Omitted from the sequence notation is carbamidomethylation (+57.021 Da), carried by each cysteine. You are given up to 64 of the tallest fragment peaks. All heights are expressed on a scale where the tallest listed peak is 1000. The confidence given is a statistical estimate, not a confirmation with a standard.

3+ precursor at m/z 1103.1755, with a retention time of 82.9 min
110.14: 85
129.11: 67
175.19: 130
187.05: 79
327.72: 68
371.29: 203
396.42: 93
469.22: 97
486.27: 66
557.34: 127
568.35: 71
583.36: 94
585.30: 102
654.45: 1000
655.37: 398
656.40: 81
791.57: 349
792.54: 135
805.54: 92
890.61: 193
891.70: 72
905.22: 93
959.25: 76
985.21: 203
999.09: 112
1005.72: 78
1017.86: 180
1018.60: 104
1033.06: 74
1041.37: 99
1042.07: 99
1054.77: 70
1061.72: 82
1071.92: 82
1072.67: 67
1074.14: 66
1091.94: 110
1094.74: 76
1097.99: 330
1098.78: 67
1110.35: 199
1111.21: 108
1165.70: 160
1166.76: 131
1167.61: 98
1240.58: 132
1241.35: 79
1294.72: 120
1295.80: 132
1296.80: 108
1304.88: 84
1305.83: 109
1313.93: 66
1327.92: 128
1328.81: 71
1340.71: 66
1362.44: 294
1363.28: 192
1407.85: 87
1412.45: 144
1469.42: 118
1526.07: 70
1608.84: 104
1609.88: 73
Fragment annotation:
654.45: y6
655.37: y6+i
791.57: y7
1362.44: y23(2+)
371.29: y3
985.21: y17(2+)
1110.35: y19(2+)
890.61: y8
1017.86: y27(3+)
1165.70: y10
792.54: y7+i
1240.58: y21(2+)
1295.80: y22-H2O(2+)
175.19: y1
1327.92: b24(2+)
557.34: y5 or a7
1294.72: y11
1469.42: b27(2+)
1608.84: y14
585.30: b7
469.22: b6-NH3
583.36: y10(2+)
396.42: y7(2+)
905.22: y16(2+)
1407.85: y12
110.14: immonium H
1304.88: y22(2+)
1071.92: b20(2+)
1005.72: y9
891.70: y8+i
568.35: b7-NH3
1526.07: y27(2+)
327.72: y6(2+)
129.11: b2
486.27: b6
Interpretation: AGEGGNVDEFLHLCSISNLECDVHPGEPVR [99%]
Modified residues: only the fixed ones; Elemental formula: C139H215N41O49S2; Calculated monoisotopic mass: 3306.5034 Da; Precursor error: +0.4 ppm; Organism: Toxoplasma gondii; Precursor neutral mass: 3306.505 Da

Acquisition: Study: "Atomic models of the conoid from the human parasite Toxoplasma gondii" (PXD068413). The biological material was derived from Toxoplasma gondii. Proteins were digested with trypsin. The instrument was Orbitrap Eclipse. Fragment masses are of low resolution, good to about 0.5 m/z.